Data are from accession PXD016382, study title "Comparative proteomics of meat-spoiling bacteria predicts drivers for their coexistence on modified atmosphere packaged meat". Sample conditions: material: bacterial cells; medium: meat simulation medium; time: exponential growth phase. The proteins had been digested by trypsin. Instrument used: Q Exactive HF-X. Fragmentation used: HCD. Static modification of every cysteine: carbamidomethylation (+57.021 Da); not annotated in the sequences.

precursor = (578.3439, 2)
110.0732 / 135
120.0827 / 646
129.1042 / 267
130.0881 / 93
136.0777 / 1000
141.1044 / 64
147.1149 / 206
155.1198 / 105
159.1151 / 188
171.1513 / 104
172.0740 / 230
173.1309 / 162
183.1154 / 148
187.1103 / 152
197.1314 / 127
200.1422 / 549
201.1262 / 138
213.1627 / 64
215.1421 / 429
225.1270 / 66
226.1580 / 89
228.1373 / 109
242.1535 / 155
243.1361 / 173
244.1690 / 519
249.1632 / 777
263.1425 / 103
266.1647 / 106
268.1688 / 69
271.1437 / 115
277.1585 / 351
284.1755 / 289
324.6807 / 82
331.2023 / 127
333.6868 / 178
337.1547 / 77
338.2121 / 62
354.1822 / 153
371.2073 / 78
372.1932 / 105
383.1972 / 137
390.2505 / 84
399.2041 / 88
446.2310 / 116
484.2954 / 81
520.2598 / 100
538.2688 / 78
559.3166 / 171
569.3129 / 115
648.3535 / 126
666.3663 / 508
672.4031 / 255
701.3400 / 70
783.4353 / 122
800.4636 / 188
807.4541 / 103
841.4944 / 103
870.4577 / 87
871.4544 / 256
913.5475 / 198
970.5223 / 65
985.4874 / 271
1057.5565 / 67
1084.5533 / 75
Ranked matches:
#1 EIIQLIDSPK - 99%
PTMs: none
Chemical formula: C52H90N12O17
Calculated monoisotopic mass: 1154.6547 Da
Matched intensity: 26%
Cleavages seen: 8 of 9
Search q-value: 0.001
Protein's organism: Brochothrix thermosphacta
Residues the ladder does not order: E1-I2
Fragment assignments: 244.17 -> y2+, 215.14 -> a2+, 129.10 -> y1-H2O+, 672.40 -> y6+, 147.11 -> y1+, 913.55 -> y8+, 800.46 -> y7+, 243.14 -> b2+, 559.32 -> y5+, 331.20 -> y3+, 783.44 -> y7-NH3+, 446.23 -> y4+, 130.09 -> y1-NH3+, 226.16 -> y2-H2O+, 225.13 -> b2-H2O+, 338.21 -> b3-H2O+